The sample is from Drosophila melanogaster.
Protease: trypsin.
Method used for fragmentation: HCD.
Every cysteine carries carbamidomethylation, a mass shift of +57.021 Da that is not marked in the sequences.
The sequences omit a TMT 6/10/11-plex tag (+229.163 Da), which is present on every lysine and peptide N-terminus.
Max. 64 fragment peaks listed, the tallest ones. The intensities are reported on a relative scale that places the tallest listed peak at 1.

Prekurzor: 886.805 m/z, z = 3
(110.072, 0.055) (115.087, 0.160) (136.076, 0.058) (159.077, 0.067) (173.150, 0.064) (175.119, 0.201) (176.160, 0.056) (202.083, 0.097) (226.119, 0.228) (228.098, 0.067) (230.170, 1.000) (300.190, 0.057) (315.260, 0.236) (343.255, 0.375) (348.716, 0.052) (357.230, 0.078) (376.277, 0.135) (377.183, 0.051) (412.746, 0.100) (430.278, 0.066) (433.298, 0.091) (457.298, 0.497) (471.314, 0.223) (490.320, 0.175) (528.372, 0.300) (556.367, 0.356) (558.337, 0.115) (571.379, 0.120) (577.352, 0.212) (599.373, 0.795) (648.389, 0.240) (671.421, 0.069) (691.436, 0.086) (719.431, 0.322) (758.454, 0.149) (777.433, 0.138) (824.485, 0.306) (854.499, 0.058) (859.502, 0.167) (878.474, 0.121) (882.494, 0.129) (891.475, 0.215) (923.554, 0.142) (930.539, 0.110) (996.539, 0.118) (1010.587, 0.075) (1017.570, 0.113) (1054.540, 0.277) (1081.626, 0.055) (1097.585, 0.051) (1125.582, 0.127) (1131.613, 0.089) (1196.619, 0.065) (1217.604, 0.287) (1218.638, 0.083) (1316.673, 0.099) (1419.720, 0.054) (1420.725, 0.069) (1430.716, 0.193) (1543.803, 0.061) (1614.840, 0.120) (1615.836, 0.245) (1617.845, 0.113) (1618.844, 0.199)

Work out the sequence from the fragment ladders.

Precursor m/z 886.805 at 3+ works out to 2657.393 Da neutral mass.

y series (read from the C-terminus; start 19.018, water plus a proton):
y1 175.119: +156.101 = R
y 430.278: +255.159 = perhaps R + V (order unknown)
y 558.337: +128.059 = Q
y 671.421: +113.084 = L/I
y 758.454: +87.033 = S
y 859.502: +101.048 = T
y 930.539: +71.037 = A
y 1017.570: +87.031 = S
y 1131.613: +114.043 = N
y 1218.638: +87.025 = S
y 1419.720: +201.082 = perhaps N + S (order unknown)
Gap from the last y ion to MH+: 1238.68 = a gap, left open

b series, reading in from the N-terminus, initial value a proton (1.007):
b1 343.255: +342.248 = L/I with the terminal +229.16
b2 471.314: +128.059 = Q
b3 599.373: +128.059 = Q
b5 824.485: +225.112 = perhaps P + Q (order unknown)
b6 923.554: +99.069 = V
b7 1010.587: +87.033 = S
b8 1081.626: +71.039 = A

The complement of y 1419.720 lies 158.06 from b 1081.626: perhaps A + S, or G + T (order unknown)

The steps fix LQQ{225.112}VSA{158.06}{201.082}SNSATSLQ{255.159}R, where a mass stands for residues that they leave open. L is written for L/I.

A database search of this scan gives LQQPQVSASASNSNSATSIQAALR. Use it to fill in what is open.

PQ accounts for the 225.112 gap (calc. 225.111).
SA accounts for the 158.06 gap (calc. 158.069).
SN accounts for the 201.082 gap (calc. 201.075).
AAL accounts for the 255.159 gap (calc. 255.158).
Peptide mass: 2657.394 Da (calculated).

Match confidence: 99%
Peak annotations:
mz,ion
175.119,y1+
430.278,y4+
558.337,y5+
671.421,y6+
758.454,y7+
859.502,y8+
930.539,y9+
1017.570,y10+
1131.613,y11+
1218.638,y12+
1419.720,y14+
343.255,b1+
471.314,b2+
599.373,b3+
824.485,b5+
923.554,b6+
1010.587,b7+
1081.626,b8+
315.260,a1+
571.379,a3+
230.170,intact tag
1420.725,y14+ iso1